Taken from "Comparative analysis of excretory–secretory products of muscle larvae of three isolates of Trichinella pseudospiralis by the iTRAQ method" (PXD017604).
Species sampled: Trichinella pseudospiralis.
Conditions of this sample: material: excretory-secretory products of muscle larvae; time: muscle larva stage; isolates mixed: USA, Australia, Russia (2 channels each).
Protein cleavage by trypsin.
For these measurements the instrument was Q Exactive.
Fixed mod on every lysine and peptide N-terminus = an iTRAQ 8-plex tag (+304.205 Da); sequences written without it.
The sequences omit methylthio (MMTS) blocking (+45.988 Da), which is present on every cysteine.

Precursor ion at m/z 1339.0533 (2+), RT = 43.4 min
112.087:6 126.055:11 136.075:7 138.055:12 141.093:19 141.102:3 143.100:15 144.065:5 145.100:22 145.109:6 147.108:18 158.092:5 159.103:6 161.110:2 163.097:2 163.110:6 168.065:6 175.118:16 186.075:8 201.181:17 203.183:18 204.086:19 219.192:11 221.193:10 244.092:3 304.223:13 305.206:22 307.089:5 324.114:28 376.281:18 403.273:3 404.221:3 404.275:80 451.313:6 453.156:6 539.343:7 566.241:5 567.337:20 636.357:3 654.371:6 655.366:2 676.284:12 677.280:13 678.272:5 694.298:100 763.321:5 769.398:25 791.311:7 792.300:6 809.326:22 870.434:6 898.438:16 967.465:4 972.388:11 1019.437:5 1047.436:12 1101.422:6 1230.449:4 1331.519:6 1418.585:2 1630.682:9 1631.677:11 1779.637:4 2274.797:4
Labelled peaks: imm. R-NH3 at 112.087, imm. Y at 136.075, y1-NH3 at 158.092, y1 at 175.118, internal-DQ at 244.092, y2-NH3 at 307.089, y2 at 324.114, a1 at 376.281, b1 at 404.275, y3 at 453.156, a2 at 539.343, y4 at 566.241, b2 at 567.337, b3-H2O at 636.357, b3 at 654.371, y5-H2O at 676.284, y5-NH3 at 677.280, y5 at 694.298, b4 at 769.398, y6-H2O at 791.311, y6-NH3 at 792.300, y6 at 809.326, b5 at 898.438, y7 at 972.388, a6 at 1019.437, b6 at 1047.436, y8 at 1101.422, y10 at 1331.519, y13 at 1630.682, y13 iso1 at 1631.677
First choice: VYSDECPTTTEEYDQIECR 99%
Elemental formula: C103[13C]7H169N26[15N]O42S4
Precursor mass error: -3.2 ppm
Cleavages seen: 15 of 18
Neutral mass: 2676.092 Da
Stretches of unproven order: P7-T9, T10-E11